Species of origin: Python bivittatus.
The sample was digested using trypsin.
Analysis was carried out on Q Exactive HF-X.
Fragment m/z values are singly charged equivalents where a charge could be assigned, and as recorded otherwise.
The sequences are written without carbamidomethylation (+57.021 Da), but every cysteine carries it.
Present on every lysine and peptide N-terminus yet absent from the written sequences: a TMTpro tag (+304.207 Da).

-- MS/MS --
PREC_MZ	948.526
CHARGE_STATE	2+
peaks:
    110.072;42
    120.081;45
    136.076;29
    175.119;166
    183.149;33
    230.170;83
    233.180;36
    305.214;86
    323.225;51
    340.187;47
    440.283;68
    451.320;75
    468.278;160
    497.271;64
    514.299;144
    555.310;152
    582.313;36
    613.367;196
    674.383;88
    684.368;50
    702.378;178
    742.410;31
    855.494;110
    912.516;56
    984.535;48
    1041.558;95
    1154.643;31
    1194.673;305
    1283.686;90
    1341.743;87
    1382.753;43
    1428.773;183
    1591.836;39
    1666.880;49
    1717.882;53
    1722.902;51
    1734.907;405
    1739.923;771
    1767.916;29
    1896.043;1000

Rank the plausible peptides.
YSFPIEIEVPLER - near certain, 99%

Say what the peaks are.
1896.043: p | 1194.673: y10 | 613.367: y5 | 1428.773: y12 | 702.378: b3 | 175.119: y1 | 468.278: b1 | 555.310: b2 | 514.299: y4 | 855.494: y7 | 1041.558: b6 | 1283.686: b8 | 674.383: a3 | 1341.743: y11 | 305.214: cleaved tag | 440.283: a1 | 497.271: y4-NH3 | 912.516: b5 | 684.368: b3-H2O | 984.535: y8 | 340.187: internal-PIE | 120.081: F immonium | 1382.753: b9 | 582.313: internal-PIEIE | 1154.643: b7 | 742.410: y6 | 136.076: Y immonium